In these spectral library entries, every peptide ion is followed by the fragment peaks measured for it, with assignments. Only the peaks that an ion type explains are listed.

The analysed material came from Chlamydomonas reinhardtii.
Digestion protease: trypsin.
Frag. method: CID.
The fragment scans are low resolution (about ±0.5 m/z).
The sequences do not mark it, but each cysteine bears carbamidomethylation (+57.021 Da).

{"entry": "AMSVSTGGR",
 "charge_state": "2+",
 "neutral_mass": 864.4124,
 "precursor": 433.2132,
 "peak_list": {"203.2": [8, "b2"],"289.2": [4, "y3"],"332.1": [3, "y7^2"],"371.1": [11, "b4-H2O"],"389.1": [7, "b4"],"424.3": [100, "precursor-H2O^2"],"476.2": [3, "b5"],"477.2": [20, "y5"],"478.1": [5, "y5 isotope"],"576.3": [7, "y6"],"663.3": [36, "y7"],"664.2": [13, "y7 isotope"]}}
Assignment confidence: near certain

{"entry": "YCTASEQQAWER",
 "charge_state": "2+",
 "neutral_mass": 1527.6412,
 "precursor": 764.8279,
 "peak_list": {"304.1": [13, "y2"],"324.1": [20, "b2"],"425.2": [10, "b3"],"478.1": [13, "b4-H2O"],"490.2": [37, "y3"],"496.2": [9, "b4"],"561.3": [35, "y4"],"562.3": [9, "y4 isotope"],"683.4": [17, "y11^2"],"689.3": [32, "y5"],"690.4": [9, "y5 isotope"],"712.2": [13, "b6"],"756.0": [64, "precursor-H2O^2"],"817.4": [39, "y6"],"818.3": [13, "y6 isotope"],"840.4": [8, "b7"],"946.4": [32, "y7"],"947.4": [11, "y7 isotope"],"950.4": [8, "b8-H2O"],"968.4": [14, "b8"],"1033.5": [84, "y8"],"1034.5": [33, "y8 isotope"],"1039.4": [20, "b9"],"1104.5": [41, "y9"],"1105.6": [19, "y9 isotope"],"1187.5": [9, "y10-H2O"],"1205.6": [100, "y10"],"1206.6": [45, "y10 isotope"],"1225.5": [15, "b10"],"1226.5": [8, "b10 isotope"],"1354.5": [12, "b11"]}}
Assignment confidence: near certain

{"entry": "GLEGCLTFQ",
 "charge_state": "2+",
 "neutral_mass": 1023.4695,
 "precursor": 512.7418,
 "peak_list": {"171.2": [6, "b2"],"294.3": [95, "y2"],"300.3": [13, "b3"],"357.3": [5, "b4"],"395.3": [84, "y3"],"396.2": [16, "y3 isotope"],"490.3": [20, "y4-H2O"],"499.2": [16, "b5-H2O"],"500.2": [5, "b5-H2O isotope"],"503.9": [72, "precursor-H2O^2"],"612.3": [8, "b6-H2O"],"630.3": [100, "b6"],"631.2": [30, "b6 isotope"],"668.3": [8, "y5"],"707.4": [5, "y6-H2O"],"713.3": [14, "b7-H2O"],"714.3": [3, "b7-H2O isotope"],"725.3": [30, "y6"],"726.3": [12, "y6 isotope"],"731.3": [53, "b7"],"732.3": [20, "b7 isotope"],"854.4": [5, "y7"],"860.4": [9, "b8-H2O"],"861.4": [5, "b8-H2O isotope"],"878.4": [29, "b8"],"879.4": [15, "b8 isotope"]}}
Assignment confidence: near certain

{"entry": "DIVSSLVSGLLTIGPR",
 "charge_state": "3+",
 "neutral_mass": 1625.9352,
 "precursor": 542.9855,
 "peak_list": {"201.2": [14, "a2"],"229.0": [13, "b2"],"272.2": [17, "y2"],"312.2": [15, "y3-NH3"],"328.3": [12, "b3"],"329.2": [56, "y3"],"442.3": [21, "y4"],"443.3": [7, "y4 isotope"],"457.5": [10, "y9^2"],"486.4": [17, "b10^2"],"507.3": [13, "y10^2"],"584.4": [4, "b12-H2O^2"],"593.5": [16, "b12^2"],"597.4": [5, "b6-H2O"],"615.3": [7, "b6"],"641.1": [58, "b13-H2O^2"],"650.2": [21, "b13^2 or y13^2"],"656.4": [14, "y6"],"657.4": [5, "y6 isotope"],"678.5": [19, "b14^2"],"691.1": [29, "y14-H2O^2"],"700.0": [100, "y14^2"],"714.4": [9, "b7"],"715.4": [4, "b7 isotope"],"801.4": [6, "b8"],"840.4": [5, "b9-H2O"],"858.4": [5, "b9"],"953.6": [4, "b10-H2O"],"971.5": [8, "b10"],"972.5": [6, "b10 isotope"]}}
Assignment confidence: near certain

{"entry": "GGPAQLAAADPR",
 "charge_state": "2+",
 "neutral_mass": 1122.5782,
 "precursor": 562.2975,
 "peak_list": {"272.3": [100, "y2"],"387.3": [16, "y3"],"411.3": [10, "b5"],"458.3": [15, "y4"],"505.4": [18, "y10^2"],"507.3": [14, "b6-NH3"],"524.4": [28, "b6"],"525.3": [8, "b6 isotope"],"529.4": [35, "y5"],"530.4": [10, "y5 isotope"],"595.3": [20, "b7"],"600.3": [46, "y6"],"601.3": [10, "y6 isotope"],"649.5": [7, "b8-NH3"],"666.4": [22, "b8"],"667.3": [7, "b8 isotope"],"713.4": [29, "y7"],"714.4": [10, "y7 isotope"],"719.4": [7, "b9-H2O"],"720.4": [8, "b9-NH3"],"737.4": [29, "b9"],"738.3": [16, "b9 isotope"],"834.4": [7, "b10-H2O"],"841.4": [13, "y8"],"852.4": [96, "b10"],"853.3": [38, "b10 isotope"]}}
Assignment confidence: near certain

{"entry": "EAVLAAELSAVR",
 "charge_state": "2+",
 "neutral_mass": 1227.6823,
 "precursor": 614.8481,
 "peak_list": {"274.3": [13, "y2"],"300.2": [14, "b3"],"345.3": [55, "y3"],"395.3": [21, "b4-H2O"],"413.3": [13, "b4"],"432.3": [65, "y4"],"466.3": [38, "b5-H2O"],"484.4": [40, "b5"],"537.4": [20, "b6-H2O"],"545.4": [40, "y5"],"555.4": [26, "b6"],"666.5": [15, "b7-H2O"],"674.4": [58, "y6"],"675.4": [16, "y6 isotope"],"684.4": [18, "b7"],"745.4": [100, "y7"],"746.4": [29, "y7 isotope"],"797.4": [41, "b8"],"816.5": [82, "y8"],"817.4": [23, "y8 isotope"],"866.4": [14, "b9-H2O"],"884.5": [40, "b9"],"885.5": [21, "b9 isotope"],"929.6": [42, "y9"],"930.5": [17, "y9 isotope"],"1054.6": [17, "b11"]}}
Assignment confidence: near certain